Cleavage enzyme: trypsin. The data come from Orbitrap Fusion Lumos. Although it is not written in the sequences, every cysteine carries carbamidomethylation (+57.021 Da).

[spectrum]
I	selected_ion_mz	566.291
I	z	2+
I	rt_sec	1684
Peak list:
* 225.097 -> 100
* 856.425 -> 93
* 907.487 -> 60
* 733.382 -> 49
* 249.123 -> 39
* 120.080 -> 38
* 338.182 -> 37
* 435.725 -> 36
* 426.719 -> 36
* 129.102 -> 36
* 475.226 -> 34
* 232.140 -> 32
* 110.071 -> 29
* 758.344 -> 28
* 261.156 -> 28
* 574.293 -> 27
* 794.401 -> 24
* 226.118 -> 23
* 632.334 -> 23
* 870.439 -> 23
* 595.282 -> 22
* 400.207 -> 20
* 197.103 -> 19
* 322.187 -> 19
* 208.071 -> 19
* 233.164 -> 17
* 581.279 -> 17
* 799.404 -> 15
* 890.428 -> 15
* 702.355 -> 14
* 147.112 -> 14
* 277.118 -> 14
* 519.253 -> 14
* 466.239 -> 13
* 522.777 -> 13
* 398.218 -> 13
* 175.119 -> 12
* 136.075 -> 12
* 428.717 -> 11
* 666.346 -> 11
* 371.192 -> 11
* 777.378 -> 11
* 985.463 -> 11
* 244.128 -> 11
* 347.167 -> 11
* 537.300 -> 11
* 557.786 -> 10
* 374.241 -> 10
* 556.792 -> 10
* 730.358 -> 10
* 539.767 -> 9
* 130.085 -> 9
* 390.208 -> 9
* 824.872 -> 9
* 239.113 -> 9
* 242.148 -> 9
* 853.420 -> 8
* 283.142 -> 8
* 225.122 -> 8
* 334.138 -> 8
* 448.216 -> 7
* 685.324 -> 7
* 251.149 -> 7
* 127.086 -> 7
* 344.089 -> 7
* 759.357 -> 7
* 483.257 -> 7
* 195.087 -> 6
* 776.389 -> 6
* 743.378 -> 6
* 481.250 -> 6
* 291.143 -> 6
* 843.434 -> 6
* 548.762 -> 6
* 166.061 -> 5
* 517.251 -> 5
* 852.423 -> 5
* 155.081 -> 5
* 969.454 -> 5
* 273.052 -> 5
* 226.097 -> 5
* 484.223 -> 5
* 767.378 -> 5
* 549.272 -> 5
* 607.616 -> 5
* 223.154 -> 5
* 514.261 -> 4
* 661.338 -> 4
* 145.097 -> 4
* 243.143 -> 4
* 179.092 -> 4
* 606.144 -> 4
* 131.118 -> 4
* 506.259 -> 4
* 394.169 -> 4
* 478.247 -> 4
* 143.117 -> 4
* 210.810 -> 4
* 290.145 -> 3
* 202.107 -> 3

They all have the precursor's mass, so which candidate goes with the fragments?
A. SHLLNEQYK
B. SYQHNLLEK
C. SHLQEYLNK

Choice C (SHLQEYLNK).

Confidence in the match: firm, 99%
Identified fragments: 110.071 -> imm H; 129.102 -> y1-H2O; 130.085 -> y1-NH3; 136.075 -> imm Y; 147.112 -> y1; 197.103 -> a2; 225.097 -> b2; 243.143 -> y2-H2O; 244.128 -> y2-NH3; 261.156 -> y2; 338.182 -> b3; 371.192 -> int. LQE; 374.241 -> y3; 466.239 -> b4; 514.261 -> y8-NH3²⁺; 522.777 -> y8²⁺; 537.300 -> y4; 557.786 -> precursor-NH3²⁺; 595.282 -> b5; 666.346 -> y5; 758.344 -> b6; 776.389 -> y6-H2O; 777.378 -> y6-NH3; 794.401 -> y6; 853.420 -> b7-H2O; 907.487 -> y7; 985.463 -> b8
Probably mixed in: FEGPQVQDGR (2+), giving 175.119 -> y1; 232.140 -> y2; 277.118 -> b2; 334.138 -> b3; 347.167 -> y3; 475.226 -> y4; 574.293 -> y5; 702.355 -> y6; 799.404 -> y7; 856.425 -> y8